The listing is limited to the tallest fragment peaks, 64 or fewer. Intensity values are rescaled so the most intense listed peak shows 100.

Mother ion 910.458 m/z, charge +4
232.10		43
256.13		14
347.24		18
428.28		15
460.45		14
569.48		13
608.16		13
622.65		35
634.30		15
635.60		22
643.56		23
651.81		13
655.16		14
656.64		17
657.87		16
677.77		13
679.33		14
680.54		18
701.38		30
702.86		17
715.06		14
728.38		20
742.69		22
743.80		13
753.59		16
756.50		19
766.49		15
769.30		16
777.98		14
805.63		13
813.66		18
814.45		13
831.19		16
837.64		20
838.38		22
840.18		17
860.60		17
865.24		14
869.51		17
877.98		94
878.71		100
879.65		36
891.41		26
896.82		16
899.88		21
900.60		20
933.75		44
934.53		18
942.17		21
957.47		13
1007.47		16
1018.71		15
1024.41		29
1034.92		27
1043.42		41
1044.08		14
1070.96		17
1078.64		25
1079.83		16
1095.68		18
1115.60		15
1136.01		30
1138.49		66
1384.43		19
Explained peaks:
ion	m/z
y2 +GR	232.10
y3 +N[Deamidated]	347.24
y4 +L	460.45
y6 +LK	701.38
y10	1115.60
y16 2+	877.98
y17 2+ +Q	942.17
y18 2+ +M	1007.47
y19 2+ +A	1043.42
y20 2+ +A	1078.64
b7	756.50
b13 2+	777.98
b14 2+ +A	813.66
a7	728.38
y11 2+ or y17-H2O 3+	622.65
Peptide: LNDAGVWHYWQIAAMQPEDVAKLDADLKLN[Deamidated]GR (0.90)
Formula: C163H248N44O49S
Calculated mass: 3637.7988 Da
Matched intensity: 29%
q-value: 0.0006
Residues the ladder does not order: L1-W7, H8-I12, P17-K22, L23-D26, L27-K28, G31-R32

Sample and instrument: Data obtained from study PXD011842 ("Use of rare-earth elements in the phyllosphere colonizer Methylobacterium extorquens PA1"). The sample was taken from Methylorubrum extorquens PA1. Experimental condition: strain: PA1; material: bacterial cells. Digestion: trypsin. Precursors were fragmented using HCD; instrument: Orbitrap Fusion. Fragment tolerance: 0.5 m/z.